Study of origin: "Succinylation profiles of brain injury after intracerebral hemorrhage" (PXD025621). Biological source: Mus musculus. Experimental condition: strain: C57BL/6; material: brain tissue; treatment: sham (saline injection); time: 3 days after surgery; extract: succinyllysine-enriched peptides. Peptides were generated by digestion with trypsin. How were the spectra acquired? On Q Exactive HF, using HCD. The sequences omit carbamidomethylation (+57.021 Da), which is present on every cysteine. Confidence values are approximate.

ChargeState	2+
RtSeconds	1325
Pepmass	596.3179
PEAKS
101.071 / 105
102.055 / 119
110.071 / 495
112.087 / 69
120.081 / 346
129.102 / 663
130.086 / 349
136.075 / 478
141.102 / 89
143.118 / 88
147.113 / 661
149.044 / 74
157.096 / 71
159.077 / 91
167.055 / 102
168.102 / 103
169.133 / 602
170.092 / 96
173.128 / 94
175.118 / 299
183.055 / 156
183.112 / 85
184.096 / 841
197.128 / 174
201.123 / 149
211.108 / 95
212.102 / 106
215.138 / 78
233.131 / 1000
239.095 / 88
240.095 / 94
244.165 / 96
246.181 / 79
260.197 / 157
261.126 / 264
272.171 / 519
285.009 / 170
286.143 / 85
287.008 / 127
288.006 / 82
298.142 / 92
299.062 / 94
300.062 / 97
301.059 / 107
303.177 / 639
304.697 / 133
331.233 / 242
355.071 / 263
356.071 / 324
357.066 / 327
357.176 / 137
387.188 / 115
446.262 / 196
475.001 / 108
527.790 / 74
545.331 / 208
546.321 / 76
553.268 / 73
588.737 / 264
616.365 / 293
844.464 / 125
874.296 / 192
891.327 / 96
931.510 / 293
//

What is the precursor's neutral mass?
That works out to 1190.621 Da: (m/z − 1.00728) × 2.

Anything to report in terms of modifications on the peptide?
Yes, the peptide has oxidation on M1 and succinylation on K4.

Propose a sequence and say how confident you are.
M(+15.99)LSK(+100.02)AVDALK (confidence 0.99)

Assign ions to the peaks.
129.102 -> y1-H2O | 130.086 -> y1-NH3 | 147.113 -> y1 | 197.128 -> b2-CH4SO | 233.131 -> a2 | 260.197 -> y2 | 261.126 -> b2 | 331.233 -> y3 | 357.176 -> internal-AVDA | 387.188 -> internal-SK(+100.02)A | 446.262 -> y4 | 545.331 -> y5 | 616.365 -> y6 | 931.510 -> y8

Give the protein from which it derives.
Methylglutaconyl-CoA hydratase, mitochondrial (Auh, Q9JLZ3), residues 85 to 94.

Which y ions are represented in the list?
y1, y2, y3, y4, y5, y6 and y8.